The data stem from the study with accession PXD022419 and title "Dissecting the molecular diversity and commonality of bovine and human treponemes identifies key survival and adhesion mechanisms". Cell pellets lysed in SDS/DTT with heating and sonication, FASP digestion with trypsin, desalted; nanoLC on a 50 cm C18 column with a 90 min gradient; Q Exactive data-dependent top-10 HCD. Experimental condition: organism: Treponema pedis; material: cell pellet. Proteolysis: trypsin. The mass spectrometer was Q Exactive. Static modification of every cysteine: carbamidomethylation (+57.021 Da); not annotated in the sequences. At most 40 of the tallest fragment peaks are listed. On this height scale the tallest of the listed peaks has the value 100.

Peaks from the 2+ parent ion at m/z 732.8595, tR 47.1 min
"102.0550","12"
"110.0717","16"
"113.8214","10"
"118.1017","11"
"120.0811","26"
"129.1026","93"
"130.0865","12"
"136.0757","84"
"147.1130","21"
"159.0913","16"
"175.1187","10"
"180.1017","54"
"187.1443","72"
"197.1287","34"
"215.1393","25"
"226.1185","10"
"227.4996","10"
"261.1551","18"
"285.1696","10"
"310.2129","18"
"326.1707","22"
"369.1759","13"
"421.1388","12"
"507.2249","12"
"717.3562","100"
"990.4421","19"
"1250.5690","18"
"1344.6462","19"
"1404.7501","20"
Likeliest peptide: ITLM[Oxidation]DGTPLDMNK (99%)
Molecular formula: C61H105N15O22S2 | Calculated monoisotopic mass: 1463.7000 Da | Precursor error: +3.0 ppm | Matched intensity: 60% | Bonds covered: 6 of 12 | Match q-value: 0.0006 | From protein: 5'-nucleotidase (TPE_0395, S6A2R0) | Neutral mass: 1463.704 Da | Residues whose order the peaks leave open: I1-T2, L3-M4, D5-T7, P8-L9, D10-M11
Matched peaks:
129.10 → y1-H2O
130.09 → y1-NH3
147.11 → y1
187.14 → a2
197.13 → b2-H2O
215.14 → b2
261.16 → y2
310.21 → b3-H2O
326.17 → internal PLD
421.14 → internal M[Oxidation]DGT
507.22 → y4
717.36 → y6
990.44 → y9
1250.57 → y11